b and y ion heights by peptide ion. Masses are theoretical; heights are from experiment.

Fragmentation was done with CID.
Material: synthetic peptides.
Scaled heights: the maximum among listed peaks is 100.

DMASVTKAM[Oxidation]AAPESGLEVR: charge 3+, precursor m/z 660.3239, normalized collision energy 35
ion at 202.119, 1 y3 2+; ion at 247.075, 7 b2; ion at 274.187, 8 y2; ion at 287.171, 1 y5 2+; ion at 318.112, 5 b3
ion at 367.181, 1 b7 2+; ion at 395.209, 1 y7 2+; ion at 403.230, 3 y3; ion at 405.144, 6 b4; ion at 443.735, 64 y8 2+
ion at 476.217, 5 b9 2+; ion at 479.254, 6 y9 2+; ion at 504.212, 6 b5; ion at 511.736, 17 b10 2+; ion at 516.314, 9 y4
ion at 547.254, 71 b11 2+; ion at 573.336, 10 y5; ion at 588.290, 9 y11 2+; ion at 595.781, 6 b12 2+; ion at 605.260, 6 b6
ion at 687.856, 6 y13 2+; ion at 703.818, 5 b14 2+; ion at 732.329, 4 b15 2+; ion at 733.355, 3 b7; ion at 738.380, 30 y14 2+
ion at 787.914, 23 y15 2+; ion at 788.871, 11 b16 2+; ion at 789.410, 11 y7; ion at 804.392, 8 b8; ion at 831.430, 40 y16 2+
ion at 853.392, 12 b17 2+; ion at 866.949, 94 y17 2+; ion at 886.463, 100 y8; ion at 902.926, 12 b18 2+; ion at 932.469, 2 y18 2+
ion at 951.427, 1 b9; ion at 957.500, 3 y9; ion at 1022.465, 2 b10; ion at 1028.537, 2 y10; ion at 1093.502, 25 b11
ion at 1175.573, 1 y11; ion at 1190.554, 1 b12; ion at 1246.610, 1 y12

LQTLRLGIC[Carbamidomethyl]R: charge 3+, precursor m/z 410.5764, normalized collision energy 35
ion at 168.078, 1 y2 2+; ion at 175.119, 4 y1; ion at 242.150, 100 b2; ion at 253.131, 1 y4 2+; ion at 306.695, 7 b5 2+
ion at 309.673, 1 y5 2+; ion at 335.150, 7 y2; ion at 343.198, 9 b3; ion at 363.237, 58 b6 2+; ion at 387.724, 54 y6 2+
ion at 391.748, 9 b7 2+; ion at 444.266, 1 y7 2+; ion at 448.234, 8 y3; ion at 448.290, 8 b8 2+; ion at 456.282, 1 b4
ion at 494.790, 10 y8 2+; ion at 505.255, 9 y4; ion at 528.305, 3 b9 2+; ion at 558.819, 59 y9 2+; ion at 612.383, 2 b5
ion at 618.339, 4 y5; ion at 725.467, 1 b6; ion at 782.488, 1 b7; ion at 895.572, 1 b8

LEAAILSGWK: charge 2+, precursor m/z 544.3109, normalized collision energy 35
ion at 243.134, 34 b2; ion at 314.171, 12 b3; ion at 333.192, 2 y2; ion at 352.211, 1 y6 2+; ion at 385.208, 11 b4
ion at 390.214, 10 y3; ion at 423.248, 1 y8 2+; ion at 477.246, 22 y4; ion at 487.769, 1 y9 2+; ion at 498.292, 20 b5
ion at 590.330, 31 y5; ion at 611.376, 13 b6; ion at 698.408, 5 b7; ion at 703.414, 24 y6; ion at 755.430, 2 b8
ion at 774.451, 21 y7; ion at 845.488, 100 y8; ion at 941.509, 13 b9; ion at 974.531, 4 y9

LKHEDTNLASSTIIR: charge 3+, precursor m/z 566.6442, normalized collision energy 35
ion at 175.119, 1 y1; ion at 190.126, 1 b3 2+; ion at 201.147, 1 y3 2+; ion at 242.186, 3 b2; ion at 251.671, 1 y4 2+
ion at 288.203, 4 y2; ion at 295.187, 1 y5 2+; ion at 312.161, 1 b5 2+; ion at 338.703, 1 y6 2+; ion at 362.685, 1 b6 2+
ion at 374.222, 1 y7 2+; ion at 379.245, 1 b3; ion at 401.287, 8 y3; ion at 419.706, 6 b7 2+; ion at 430.764, 2 y8 2+
ion at 476.248, 35 b8 2+; ion at 502.335, 18 y4; ion at 508.288, 2 b4; ion at 511.767, 100 b9 2+; ion at 538.309, 3 y10 2+
ion at 555.283, 37 b10 2+; ion at 589.367, 22 y5; ion at 595.822, 1 y11 2+; ion at 598.799, 7 b11 2+; ion at 623.315, 4 b5
ion at 649.323, 6 b12 2+; ion at 660.344, 1 y12 2+; ion at 676.399, 79 y6; ion at 705.865, 5 b13 2+; ion at 724.362, 2 b6
ion at 747.436, 42 y7; ion at 762.407, 4 b14 2+; ion at 792.921, 1 y14 2+; ion at 838.405, 4 b7; ion at 860.520, 3 y8
ion at 951.489, 3 b8; ion at 974.563, 1 y9; ion at 1022.527, 3 b9; ion at 1075.611, 1 y10; ion at 1109.559, 1 b10
ion at 1190.638, 1 y11; ion at 1196.591, 1 b11; ion at 1297.638, 1 b12; ion at 1523.806, 1 b14

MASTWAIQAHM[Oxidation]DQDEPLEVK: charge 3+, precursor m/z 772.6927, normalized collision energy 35
ion at 246.181, 2 y2; ion at 290.117, 1 b3; ion at 293.184, 1 y5 2+; ion at 375.224, 1 y3; ion at 391.165, 2 b4
ion at 415.219, 1 y7 2+; ion at 488.308, 2 y4; ion at 549.263, 3 b10 2+; ion at 577.244, 5 b5; ion at 585.361, 9 y5
ion at 648.281, 3 b6; ion at 678.809, 16 y11 2+; ion at 680.295, 4 b12 2+; ion at 714.327, 24 y12 2+; ion at 714.403, 24 y6
ion at 744.324, 10 b13 2+; ion at 778.357, 3 y13 2+; ion at 801.837, 2 b14 2+; ion at 829.430, 5 y7; ion at 834.898, 49 y14 2+
ion at 866.359, 4 b15 2+; ion at 870.417, 91 y15 2+; ion at 889.424, 3 b8; ion at 914.885, 1 b16 2+; ion at 957.489, 3 y8
ion at 960.461, 3 b9; ion at 963.457, 73 y16 2+; ion at 971.427, 2 b17 2+; ion at 1057.497, 100 y18 2+; ion at 1072.516, 3 y9
ion at 1085.483, 2 b19 2+; ion at 1093.015, 25 y19 2+; ion at 1097.520, 2 b10; ion at 1219.551, 1 y10; ion at 1356.610, 1 y11
ion at 1359.582, 1 b12; ion at 1555.706, 1 y13; ion at 1602.667, 1 b14; ion at 1668.790, 1 y14; ion at 1731.710, 1 b15
ion at 1739.827, 1 y15

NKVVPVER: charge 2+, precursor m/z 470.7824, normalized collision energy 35
ion at 175.119, 4 y1; ion at 221.145, 1 b4 2+; ion at 243.145, 29 b2; ion at 250.645, 1 y4 2+; ion at 300.179, 1 y5 2+
ion at 304.162, 1 y2; ion at 319.205, 1 b6 2+; ion at 342.214, 45 b3; ion at 349.713, 1 y6 2+; ion at 403.230, 1 y3
ion at 413.761, 13 y7 2+; ion at 441.282, 27 b4; ion at 500.283, 44 y4; ion at 538.335, 1 b5; ion at 599.351, 96 y5
ion at 637.403, 1 b6; ion at 698.420, 100 y6; ion at 766.446, 5 b7; ion at 826.515, 1 y7

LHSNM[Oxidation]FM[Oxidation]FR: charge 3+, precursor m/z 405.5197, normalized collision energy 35
ion at 161.597, 1 y2 2+; ion at 175.119, 7 y1; ion at 226.616, 1 b4 2+; ion at 235.115, 5 y3 2+; ion at 251.150, 13 b2
ion at 300.134, 63 b5 2+; ion at 308.649, 24 y4 2+; ion at 322.187, 69 y2; ion at 338.182, 2 b3; ion at 373.668, 30 b6 2+
ion at 382.167, 14 y5 2+; ion at 439.188, 17 y6 2+; ion at 447.186, 41 b7 2+; ion at 452.225, 25 b4; ion at 469.223, 100 y3
ion at 482.704, 17 y7 2+; ion at 520.720, 4 b8 2+; ion at 551.234, 2 y8 2+; ion at 599.261, 30 b5; ion at 616.291, 59 y4
ion at 746.329, 5 b6; ion at 763.327, 1 y5; ion at 877.370, 1 y6; ion at 893.364, 1 b7

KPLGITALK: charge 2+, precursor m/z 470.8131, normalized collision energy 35
ion at 147.113, 5 y1; ion at 226.155, 8 b2; ion at 255.176, 1 b5 2+; ion at 260.197, 4 y2; ion at 273.186, 1 y5 2+
ion at 305.700, 1 b6 2+; ion at 331.234, 2 y3; ion at 339.239, 3 b3; ion at 341.218, 1 b7 2+; ion at 358.239, 1 y7 2+
ion at 396.261, 1 b4; ion at 397.760, 1 b8 2+; ion at 406.766, 62 y8 2+; ion at 432.282, 5 y4; ion at 509.345, 4 b5
ion at 545.366, 2 y5; ion at 602.387, 28 y6; ion at 610.392, 2 b6; ion at 681.429, 9 b7; ion at 715.471, 29 y7
ion at 794.513, 26 b8; ion at 812.524, 100 y8

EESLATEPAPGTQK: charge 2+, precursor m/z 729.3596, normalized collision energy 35
ion at 259.092, 2 b2; ion at 275.171, 1 y2; ion at 346.124, 2 b3; ion at 349.695, 1 y7 2+; ion at 376.219, 1 y3
ion at 414.217, 1 y8 2+; ion at 433.241, 1 y4; ion at 459.209, 2 b4; ion at 464.740, 1 y9 2+; ion at 500.259, 1 y10 2+
ion at 530.246, 55 b5; ion at 530.293, 55 y5; ion at 556.801, 1 y11 2+; ion at 600.317, 4 y12 2+; ion at 601.330, 2 y6
ion at 631.293, 5 b6; ion at 664.838, 1 y13 2+; ion at 698.383, 100 y7; ion at 760.336, 18 b7; ion at 827.426, 27 y8
ion at 857.389, 1 b8; ion at 928.426, 66 b9; ion at 928.473, 66 y9; ion at 999.511, 25 y10; ion at 1025.479, 1 b10
ion at 1082.500, 1 b11; ion at 1112.595, 4 y11; ion at 1183.548, 2 b12; ion at 1199.627, 4 y12; ion at 1311.606, 2 b13
ion at 1328.669, 1 y13

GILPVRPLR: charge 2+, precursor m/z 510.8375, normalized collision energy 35
ion at 171.113, 13 b2; ion at 175.119, 31 y1; ion at 271.182, 2 y4 2+; ion at 284.197, 8 b3; ion at 288.203, 1 y2
ion at 320.716, 1 y5 2+; ion at 367.240, 5 b7 2+; ion at 369.243, 100 y6 2+; ion at 381.250, 2 b4; ion at 385.256, 42 y3
ion at 423.782, 1 b8 2+; ion at 425.785, 64 y7 2+; ion at 480.318, 4 b5; ion at 482.327, 8 y8 2+; ion at 541.357, 3 y4
ion at 636.419, 23 b6; ion at 640.425, 15 y5; ion at 733.472, 1 b7; ion at 737.478, 57 y6; ion at 846.556, 59 b8
ion at 850.562, 5 y7

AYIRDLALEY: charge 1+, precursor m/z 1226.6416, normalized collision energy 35
ion at 348.192, 1 b3; ion at 424.208, 1 y3; ion at 495.245, 1 y4; ion at 504.293, 11 b4; ion at 608.329, 1 y5
ion at 619.320, 35 b5; ion at 723.356, 1 y6; ion at 732.404, 5 b6; ion at 803.441, 12 b7; ion at 879.457, 5 y7
ion at 916.525, 26 b8; ion at 992.541, 7 y8; ion at 1045.568, 100 b9; ion at 1155.604, 2 y9

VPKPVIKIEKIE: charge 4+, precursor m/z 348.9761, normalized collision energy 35
ion at 148.060, 1 y1; ion at 195.123, 1 y3 2+; ion at 197.128, 1 b2; ion at 211.642, 1 b4 2+; ion at 253.825, 1 y6 3+
ion at 254.846, 1 b7 3+; ion at 261.145, 2 y2; ion at 261.176, 2 b5 2+; ion at 316.187, 1 y5 2+; ion at 317.718, 1 b6 2+
ion at 324.543, 3 y8 3+; ion at 325.223, 1 b3; ion at 335.555, 1 b9 3+; ion at 378.253, 1 b10 3+; ion at 389.239, 5 y3
ion at 415.948, 1 b11 3+; ion at 422.276, 2 b4; ion at 431.943, 100 y11 3+; ion at 436.776, 8 y7 2+; ion at 438.307, 1 b8 2+
ion at 486.310, 1 y8 2+; ion at 502.829, 1 b9 2+; ion at 518.282, 2 y4; ion at 521.345, 1 b5; ion at 566.876, 1 b10 2+
ion at 598.884, 2 y10 2+; ion at 623.418, 1 b11 2+; ion at 631.366, 4 y5; ion at 634.429, 1 b6; ion at 759.461, 1 y6
ion at 872.545, 1 y7; ion at 1004.650, 1 b9; ion at 1068.666, 1 y9

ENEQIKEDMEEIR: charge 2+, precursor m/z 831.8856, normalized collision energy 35
ion at 244.093, 1 b2; ion at 288.203, 16 y2; ion at 373.135, 6 b3; ion at 417.246, 10 y3; ion at 436.211, 1 b7 2+
ion at 461.203, 1 y7 2+; ion at 501.194, 5 b4; ion at 525.250, 3 y8 2+; ion at 546.288, 8 y4; ion at 559.245, 1 b9 2+
ion at 581.792, 2 y9 2+; ion at 614.278, 10 b5; ion at 623.766, 1 b10 2+; ion at 645.822, 6 y10 2+; ion at 677.329, 49 y5
ion at 688.288, 1 b11 2+; ion at 710.343, 19 y11 2+; ion at 742.373, 4 b6; ion at 744.830, 1 b12 2+; ion at 767.364, 33 y12 2+
ion at 792.356, 40 y6; ion at 871.416, 6 b7; ion at 921.398, 71 y7; ion at 986.443, 20 b8; ion at 1049.493, 100 y8
ion at 1117.483, 3 b9; ion at 1162.577, 30 y9; ion at 1246.526, 4 b10; ion at 1290.636, 6 y10; ion at 1375.568, 10 b11
ion at 1419.678, 1 y11; ion at 1488.652, 5 b12